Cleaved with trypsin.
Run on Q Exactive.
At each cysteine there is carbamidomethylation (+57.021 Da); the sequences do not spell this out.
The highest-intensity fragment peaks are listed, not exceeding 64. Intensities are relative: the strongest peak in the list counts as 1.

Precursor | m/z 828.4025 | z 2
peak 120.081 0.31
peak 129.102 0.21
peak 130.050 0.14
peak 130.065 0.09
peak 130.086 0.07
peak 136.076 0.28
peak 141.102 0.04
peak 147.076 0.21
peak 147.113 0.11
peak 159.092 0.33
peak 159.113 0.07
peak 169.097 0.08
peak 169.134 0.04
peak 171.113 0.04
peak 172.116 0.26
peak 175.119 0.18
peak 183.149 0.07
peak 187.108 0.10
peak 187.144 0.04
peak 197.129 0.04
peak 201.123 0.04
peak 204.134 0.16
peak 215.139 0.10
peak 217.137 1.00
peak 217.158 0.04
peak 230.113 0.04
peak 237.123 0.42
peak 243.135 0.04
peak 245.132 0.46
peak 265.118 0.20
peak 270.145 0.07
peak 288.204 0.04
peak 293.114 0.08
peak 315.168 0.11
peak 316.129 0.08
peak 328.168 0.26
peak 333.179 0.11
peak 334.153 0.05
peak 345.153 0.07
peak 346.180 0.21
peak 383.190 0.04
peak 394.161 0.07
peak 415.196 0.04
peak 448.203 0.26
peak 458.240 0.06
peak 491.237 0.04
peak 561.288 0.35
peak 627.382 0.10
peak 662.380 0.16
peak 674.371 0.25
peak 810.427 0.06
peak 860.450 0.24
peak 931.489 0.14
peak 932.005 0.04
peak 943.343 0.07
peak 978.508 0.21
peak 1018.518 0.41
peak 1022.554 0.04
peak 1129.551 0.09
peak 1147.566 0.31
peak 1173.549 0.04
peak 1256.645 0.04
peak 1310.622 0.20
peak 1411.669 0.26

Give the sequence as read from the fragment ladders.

Since the precursor at m/z 828.4025 has charge 2+, its neutral mass is 1654.790 Da.

With water plus a proton (19.018) as the starting point, the y ladder from the C-terminus reads:
y1 147.113: +128.095 = K
y2 204.134: +57.021 = G
y3 333.179: +129.045 = E
y4 448.203: +115.024 = D
y5 561.288: +113.085 = L/I
y6 674.371: +113.083 = L/I
y7 860.450: +186.079 = W
y8 931.489: +71.039 = A
y9 1018.518: +87.029 = S
y10 1147.566: +129.048 = E
y11 1310.622: +163.056 = Y
y12 1411.669: +101.047 = T
End of the y ladder to MH+: 244.13 = a gap consistent with F + P, or L/I + M

Reading from the N-terminal end, the b series starts at a proton (1.007):
b2 245.132: +244.125 = a gap consistent with F + P, or L/I + M
b3 346.180: +101.048 = T

Result: [244.125]TYESAWLLDEGK, incomplete where a mass is shown. I and L are not distinguished.

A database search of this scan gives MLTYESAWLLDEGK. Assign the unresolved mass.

244.125 = ML (calculated 244.125)
Peptide mass: 1654.791 Da (calculated).

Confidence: 99%
Fragment matches: 147.113 (y1 +K), 204.134 (y2 +G), 333.179 (y3 +E), 448.203 (y4 +D), 561.288 (y5 +L), 674.371 (y6 +L), 860.450 (y7 +W), 931.489 (y8 +A), 1018.518 (y9 +S), 1147.566 (y10 +E), 1310.622 (y11 +Y), 1411.669 (y12 +T), 245.132 (b2 +ML), 346.180 (b3 +T), 129.102 (y1-H2O), 130.086 (y1-NH3), 187.108 (y2-NH3), 315.168 (y3-H2O), 1129.551 (y10-H2O), 328.168 (b3-H2O), 491.237 (b4-H2O), 217.137 (a2), 187.144 (int. LT-CO), 197.129 (int. LT-H2O), 215.139 (int. LT), 237.123 (int. TY-CO), 265.118 (int. TY), 293.114 (int. YE), 345.153 (int. SAW), 394.161 (int. TYE), 458.240 (int. SAWL), 136.076 (imm(Y)), 159.092 (imm(W))